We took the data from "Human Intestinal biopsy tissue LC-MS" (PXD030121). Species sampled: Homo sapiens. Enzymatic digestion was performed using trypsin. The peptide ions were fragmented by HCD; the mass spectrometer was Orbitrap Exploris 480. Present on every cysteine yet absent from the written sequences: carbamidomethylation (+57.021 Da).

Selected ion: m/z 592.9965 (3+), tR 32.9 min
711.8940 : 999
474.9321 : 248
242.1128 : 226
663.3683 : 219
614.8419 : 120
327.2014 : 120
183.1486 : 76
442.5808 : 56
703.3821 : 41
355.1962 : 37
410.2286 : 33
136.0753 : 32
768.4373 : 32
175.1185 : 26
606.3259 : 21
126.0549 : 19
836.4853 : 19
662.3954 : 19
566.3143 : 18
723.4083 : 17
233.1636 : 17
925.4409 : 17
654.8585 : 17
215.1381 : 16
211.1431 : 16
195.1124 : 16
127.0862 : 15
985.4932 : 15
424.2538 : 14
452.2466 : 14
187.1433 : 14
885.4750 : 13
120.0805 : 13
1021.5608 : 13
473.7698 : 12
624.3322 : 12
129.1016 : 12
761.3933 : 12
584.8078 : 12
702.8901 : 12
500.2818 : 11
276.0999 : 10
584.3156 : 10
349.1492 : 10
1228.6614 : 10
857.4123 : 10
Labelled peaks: 175.1185 y1; 662.3954 y6; 566.3143 y10++; 614.8419 y11++; 663.3683 y12++; 711.8940 y13++; 768.4373 y14++; 242.1128 b3; 355.1962 b4; 452.2466 b5; 606.3259 y11-NH3++; 654.8585 y12-NH3++; 702.8901 y13-H2O++; 703.3821 y13-NH3++; 327.2014 a4; 424.2538 a5; 183.1486 int PL-CO; 195.1124 int PP; 211.1431 int PL
Best candidate: SGPLPPPPSERPPPPVR
Probability correct: 0.90
Other contenders: none
PTMs: none | Elemental formula: C81H129N23O22 | Precursor mass error: -0.3 ppm | Share of listed intensity explained: 75% | Bonds covered: 7 of 16 | Source protein: WAS/WASL-interacting protein family member 1 (WIPF1, O43516) | Protein's organism: Homo sapiens